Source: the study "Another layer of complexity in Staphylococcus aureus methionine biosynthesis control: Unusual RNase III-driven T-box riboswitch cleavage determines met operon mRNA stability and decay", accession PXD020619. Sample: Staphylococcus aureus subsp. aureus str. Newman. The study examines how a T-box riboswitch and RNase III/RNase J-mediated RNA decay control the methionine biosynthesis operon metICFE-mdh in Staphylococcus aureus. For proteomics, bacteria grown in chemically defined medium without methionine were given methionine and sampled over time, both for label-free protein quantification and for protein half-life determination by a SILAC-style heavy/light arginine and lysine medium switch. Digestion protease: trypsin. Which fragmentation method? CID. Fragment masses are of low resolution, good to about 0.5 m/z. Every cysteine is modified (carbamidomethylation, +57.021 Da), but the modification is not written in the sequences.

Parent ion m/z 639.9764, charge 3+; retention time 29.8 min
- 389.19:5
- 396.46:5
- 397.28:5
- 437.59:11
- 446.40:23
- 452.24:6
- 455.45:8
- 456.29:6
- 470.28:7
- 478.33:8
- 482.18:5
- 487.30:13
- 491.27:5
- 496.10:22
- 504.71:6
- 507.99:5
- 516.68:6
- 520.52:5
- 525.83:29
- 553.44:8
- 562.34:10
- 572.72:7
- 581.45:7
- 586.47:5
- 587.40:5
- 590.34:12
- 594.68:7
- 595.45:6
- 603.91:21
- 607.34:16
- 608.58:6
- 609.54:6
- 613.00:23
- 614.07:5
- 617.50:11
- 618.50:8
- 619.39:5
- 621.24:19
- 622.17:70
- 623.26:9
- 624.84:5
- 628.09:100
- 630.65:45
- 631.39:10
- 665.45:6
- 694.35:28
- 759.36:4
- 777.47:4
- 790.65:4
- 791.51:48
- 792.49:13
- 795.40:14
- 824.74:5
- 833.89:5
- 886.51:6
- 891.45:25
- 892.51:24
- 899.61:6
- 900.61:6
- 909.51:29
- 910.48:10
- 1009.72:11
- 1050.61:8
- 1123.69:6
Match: KSGSTGFGTSVNTSSNATSK (probable)
Mods: none
Molecular formula: C77H128N24O33
Precursor error: -0.1 ppm
Explained intensity: 21%
Cleavages seen: 5 of 19
Stretches of unproven order: K1-F7, G8-V11, S15-K20
Peak labels:
- 389.19:5 (n/a)
- 396.46:5 (n/a)
- 397.28:5 (n/a)
- 437.59:11 (n/a)
- 446.40:23 (n/a)
- 452.24:6 (n/a)
- 455.45:8 (n/a)
- 456.29:6 (n/a)
- 470.28:7 (n/a)
- 478.33:8 (n/a)
- 482.18:5 (n/a)
- 487.30:13 (n/a)
- 491.27:5 (n/a)
- 496.10:22 (n/a)
- 504.71:6 (n/a)
- 507.99:5 (n/a)
- 516.68:6 (n/a)
- 520.52:5 (n/a)
- 525.83:29 (n/a)
- 553.44:8 (n/a)
- 562.34:10 (b_12(2+))
- 572.72:7 (n/a)
- 581.45:7 (n/a)
- 586.47:5 (n/a)
- 587.40:5 (n/a)
- 590.34:12 (n/a)
- 594.68:7 (n/a)
- 595.45:6 (n/a)
- 603.91:21 (b_13-H2O(2+))
- 607.34:16 (y_6)
- 608.58:6 (n/a)
- 609.54:6 (n/a)
- 613.00:23 (b_13(2+))
- 614.07:5 (n/a)
- 617.50:11 (n/a)
- 618.50:8 (n/a)
- 619.39:5 (n/a)
- 621.24:19 (n/a)
- 622.17:70 (n/a)
- 623.26:9 (n/a)
- 624.84:5 (n/a)
- 628.09:100 (n/a)
- 630.65:45 (n/a)
- 631.39:10 (n/a)
- 665.45:6 (b_7)
- 694.35:28 (y_7)
- 759.36:4 (n/a)
- 777.47:4 (y_8-H2O)
- 790.65:4 (n/a)
- 791.51:48 (n/a)
- 792.49:13 (n/a)
- 795.40:14 (y_8)
- 824.74:5 (n/a)
- 833.89:5 (n/a)
- 886.51:6 (n/a)
- 891.45:25 (y_9-H2O)
- 892.51:24 (n/a)
- 899.61:6 (n/a)
- 900.61:6 (n/a)
- 909.51:29 (y_9)
- 910.48:10 (n/a)
- 1009.72:11 (n/a)
- 1050.61:8 (n/a)
- 1123.69:6 (b_12)